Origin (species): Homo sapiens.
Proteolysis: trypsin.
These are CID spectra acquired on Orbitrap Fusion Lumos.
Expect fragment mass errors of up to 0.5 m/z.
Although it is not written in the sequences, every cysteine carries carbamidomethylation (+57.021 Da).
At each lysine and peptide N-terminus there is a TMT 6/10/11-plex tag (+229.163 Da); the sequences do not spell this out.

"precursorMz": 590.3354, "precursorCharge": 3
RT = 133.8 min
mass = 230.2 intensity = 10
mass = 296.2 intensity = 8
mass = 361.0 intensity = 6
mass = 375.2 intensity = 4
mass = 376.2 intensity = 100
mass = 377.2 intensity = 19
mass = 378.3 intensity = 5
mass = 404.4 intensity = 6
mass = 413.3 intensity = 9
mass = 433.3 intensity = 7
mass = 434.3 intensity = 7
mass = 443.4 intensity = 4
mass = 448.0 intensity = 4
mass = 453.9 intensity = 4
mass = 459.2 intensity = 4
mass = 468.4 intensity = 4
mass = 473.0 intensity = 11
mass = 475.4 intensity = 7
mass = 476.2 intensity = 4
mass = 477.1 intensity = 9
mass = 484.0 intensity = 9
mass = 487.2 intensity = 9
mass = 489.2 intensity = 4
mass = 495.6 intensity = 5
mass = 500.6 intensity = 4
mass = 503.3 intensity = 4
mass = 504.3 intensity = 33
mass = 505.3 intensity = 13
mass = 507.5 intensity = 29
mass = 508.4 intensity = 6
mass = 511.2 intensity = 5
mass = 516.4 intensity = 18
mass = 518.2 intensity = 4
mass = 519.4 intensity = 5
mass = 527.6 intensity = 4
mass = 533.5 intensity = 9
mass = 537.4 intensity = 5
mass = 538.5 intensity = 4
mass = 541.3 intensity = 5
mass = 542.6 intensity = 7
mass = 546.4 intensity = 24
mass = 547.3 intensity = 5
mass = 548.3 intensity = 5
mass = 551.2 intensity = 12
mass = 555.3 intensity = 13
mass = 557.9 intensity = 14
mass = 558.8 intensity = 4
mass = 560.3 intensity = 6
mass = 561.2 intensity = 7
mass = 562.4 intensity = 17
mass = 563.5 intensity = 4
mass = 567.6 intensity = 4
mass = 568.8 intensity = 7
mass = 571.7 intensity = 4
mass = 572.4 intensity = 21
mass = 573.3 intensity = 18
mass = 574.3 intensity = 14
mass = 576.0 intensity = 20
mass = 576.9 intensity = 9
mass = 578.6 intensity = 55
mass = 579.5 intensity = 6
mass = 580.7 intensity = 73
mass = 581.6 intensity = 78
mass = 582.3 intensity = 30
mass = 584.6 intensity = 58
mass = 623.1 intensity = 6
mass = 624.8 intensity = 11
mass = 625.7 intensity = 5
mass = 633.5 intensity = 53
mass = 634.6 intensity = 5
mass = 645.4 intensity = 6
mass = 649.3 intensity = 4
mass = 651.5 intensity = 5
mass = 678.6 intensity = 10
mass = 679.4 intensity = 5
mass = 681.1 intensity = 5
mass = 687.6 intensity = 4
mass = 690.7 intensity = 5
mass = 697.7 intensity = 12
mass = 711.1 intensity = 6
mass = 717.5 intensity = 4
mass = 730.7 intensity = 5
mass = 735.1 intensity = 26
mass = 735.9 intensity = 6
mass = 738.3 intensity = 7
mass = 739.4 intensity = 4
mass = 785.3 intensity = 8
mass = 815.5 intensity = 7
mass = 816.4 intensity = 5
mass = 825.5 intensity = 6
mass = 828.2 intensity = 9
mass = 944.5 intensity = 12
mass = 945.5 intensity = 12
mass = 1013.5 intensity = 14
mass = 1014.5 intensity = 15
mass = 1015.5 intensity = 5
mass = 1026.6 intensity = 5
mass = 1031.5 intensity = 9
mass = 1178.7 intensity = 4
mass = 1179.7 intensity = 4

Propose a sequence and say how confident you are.
LLMDLESFSQK (almost certain, 99%)

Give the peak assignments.
376.2 y1
377.2 y1 M+1
413.3 y5(2+)
473.0 b6(2+)
487.2 y2-NH3
504.3 y2
505.3 y2 M+1
507.5 b7-H2O(2+)
516.4 b7(2+)
580.7 b8-H2O(2+)
584.6 parent-H2O(3+)
633.5 b9(2+)
697.7 b10(2+)
738.3 y4
739.4 y4 M+1
815.5 b5
825.5 y5
944.5 b6
1013.5 b7-H2O
1031.5 b7
1178.7 b8

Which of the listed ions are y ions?
y1, y2, y4 and y5.

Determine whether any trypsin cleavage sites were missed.
None were missed.

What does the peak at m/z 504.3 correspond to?
The annotation at m/z 504.3 is y2, which stands for the last 2 residues (QK), charge 1+.

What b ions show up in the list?
b5, b6, b7, b8, b9 and b10.